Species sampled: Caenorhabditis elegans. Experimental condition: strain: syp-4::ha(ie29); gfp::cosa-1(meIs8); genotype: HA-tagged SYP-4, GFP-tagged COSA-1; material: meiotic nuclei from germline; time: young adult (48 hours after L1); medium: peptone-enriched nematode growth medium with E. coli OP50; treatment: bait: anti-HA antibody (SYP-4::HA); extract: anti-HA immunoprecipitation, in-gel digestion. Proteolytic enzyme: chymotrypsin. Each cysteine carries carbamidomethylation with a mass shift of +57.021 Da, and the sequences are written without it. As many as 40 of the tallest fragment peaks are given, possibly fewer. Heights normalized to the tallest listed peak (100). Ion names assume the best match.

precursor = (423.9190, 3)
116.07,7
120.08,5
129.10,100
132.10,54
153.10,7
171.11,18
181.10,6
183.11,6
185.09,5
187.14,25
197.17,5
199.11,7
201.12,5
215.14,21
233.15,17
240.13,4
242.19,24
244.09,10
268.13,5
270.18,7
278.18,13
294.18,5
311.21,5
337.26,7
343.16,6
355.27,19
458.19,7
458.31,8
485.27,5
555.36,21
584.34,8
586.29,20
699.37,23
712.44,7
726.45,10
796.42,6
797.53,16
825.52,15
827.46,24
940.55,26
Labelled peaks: 132.10 y1, 233.15 y2, 242.19 b2, 355.27 b3, 726.45 b6, 825.52 b7, 940.55 b8, 215.14 y2-H2O, 337.26 b3-H2O, 797.53 a7, 343.16 NEV internal, 458.19 NEVD internal, 485.27 IKNE internal
Shortlist:
#1 IKIKNEVDPTL	99%
Mods: none
Mass error: +0.9 ppm
Explained intensity: 38%
Cleavages seen: 7 of 10
Stretches of unproven order: I1-K2, K4-E6